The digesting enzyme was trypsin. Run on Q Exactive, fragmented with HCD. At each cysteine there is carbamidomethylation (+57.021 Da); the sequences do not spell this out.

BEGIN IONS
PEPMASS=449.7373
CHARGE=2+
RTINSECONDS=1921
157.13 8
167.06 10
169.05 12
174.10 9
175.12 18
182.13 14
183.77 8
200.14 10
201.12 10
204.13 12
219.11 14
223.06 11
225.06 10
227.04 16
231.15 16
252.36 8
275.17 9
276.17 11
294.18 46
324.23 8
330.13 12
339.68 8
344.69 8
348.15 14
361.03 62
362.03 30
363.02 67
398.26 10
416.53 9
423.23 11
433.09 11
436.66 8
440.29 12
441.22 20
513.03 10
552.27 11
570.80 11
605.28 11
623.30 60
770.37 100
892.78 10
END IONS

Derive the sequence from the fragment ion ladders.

The uncharged mass of the precursor at m/z 449.7373 (2+) is 897.460 Da.

y ions in order from the C-terminus, measured from water plus a proton (19.018):
y2 294.18: +275.16 = a gap that may be F + K (this step gives no order)
y3 423.23: +129.05 = E
y4 552.27: +129.04 = E
y5 623.30: +71.03 = A
y6 770.37: +147.07 = F
From the last y ion up to MH+: 128.10 = K

Result: KFAEE<gap 275.16>, incomplete where a mass is shown.

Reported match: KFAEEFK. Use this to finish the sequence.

FK accounts for the 275.16 gap (calc. 275.163).
Peptide mass: 897.460 Da (calculated).

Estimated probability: 0.99
What each peak is: 276.17 b(2), 294.18 y(2), 330.13 int AEE, 348.15 int FAE, 423.23 y(3), 441.22 prec-NH3++, 552.27 y(4), 623.30 y(5), 770.37 y(6)